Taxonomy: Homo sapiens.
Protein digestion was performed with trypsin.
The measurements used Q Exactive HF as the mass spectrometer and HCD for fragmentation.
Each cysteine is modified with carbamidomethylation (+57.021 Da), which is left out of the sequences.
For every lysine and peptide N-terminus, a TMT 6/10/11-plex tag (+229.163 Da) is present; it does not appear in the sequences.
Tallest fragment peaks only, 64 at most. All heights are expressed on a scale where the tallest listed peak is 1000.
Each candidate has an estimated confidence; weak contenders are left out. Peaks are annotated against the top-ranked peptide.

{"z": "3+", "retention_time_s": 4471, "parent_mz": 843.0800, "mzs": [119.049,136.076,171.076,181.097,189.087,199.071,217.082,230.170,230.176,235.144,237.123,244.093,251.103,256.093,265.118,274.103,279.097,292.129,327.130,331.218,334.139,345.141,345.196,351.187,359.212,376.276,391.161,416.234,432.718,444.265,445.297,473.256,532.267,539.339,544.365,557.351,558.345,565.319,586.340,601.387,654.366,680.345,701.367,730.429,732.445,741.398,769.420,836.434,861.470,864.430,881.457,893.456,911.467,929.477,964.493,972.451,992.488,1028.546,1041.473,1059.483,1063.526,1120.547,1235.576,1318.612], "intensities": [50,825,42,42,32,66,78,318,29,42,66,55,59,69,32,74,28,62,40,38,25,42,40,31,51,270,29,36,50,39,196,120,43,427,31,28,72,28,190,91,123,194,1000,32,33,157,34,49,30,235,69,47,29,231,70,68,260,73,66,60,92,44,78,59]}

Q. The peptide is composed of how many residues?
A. Peptide length = 19 residues.

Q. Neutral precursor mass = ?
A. Taking the proton mass 1.00728 off the m/z and then multiplying by 3 gives 2526.218 Da.

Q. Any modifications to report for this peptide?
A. Modifications to report: none.

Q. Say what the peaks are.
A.
mz,ion
376.28,y1 +K
539.34,y2 +Y
654.37,y3 +D
741.40,y4 +S
929.48,y6 +ST
1028.55,y7 +V
359.21,b1 +E
416.23,b2 +G
473.26,b3 +G
586.34,b4 +I
701.37,b5 +D
864.43,b6 +Y
992.49,b7 +Q
1063.53,b8 +A
1120.55,b9 +G
1235.58,b10 +D
911.47,y6-H2O
1318.61,b11-H2O
331.22,a1
558.35,a4
836.43,a6
964.49,a7
171.08,int. ST-H2O
189.09,int. ST
199.07,int. DT-H2O
217.08,int. DT
237.12,int. TY-CO
244.09,int. AGD
251.10,int. DY-CO
256.09,int. GDT-H2O
265.12,int. TY
274.10,int. GDT
279.10,int. DY
292.13,int. YQ
345.14,int. AGDT
136.08,imm(Y)
230.17,whole tag

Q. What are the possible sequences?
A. EGGIDYQAGDTYVSTSDYK (99%)

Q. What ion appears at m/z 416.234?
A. Ion b2 is the peak at m/z 416.234: the first 2 residues (EG), charge 1+.

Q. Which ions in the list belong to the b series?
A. b1, b2, b3, b4, b5, b6, b7, b8, b9 and b10.

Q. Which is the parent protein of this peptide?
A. Cyclin-dependent kinase 13 (CDK13, Q14004), residues 1318 to 1336.

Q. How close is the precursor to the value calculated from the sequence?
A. Since the calculated m/z is 843.0795, the error works out to +0.6 ppm.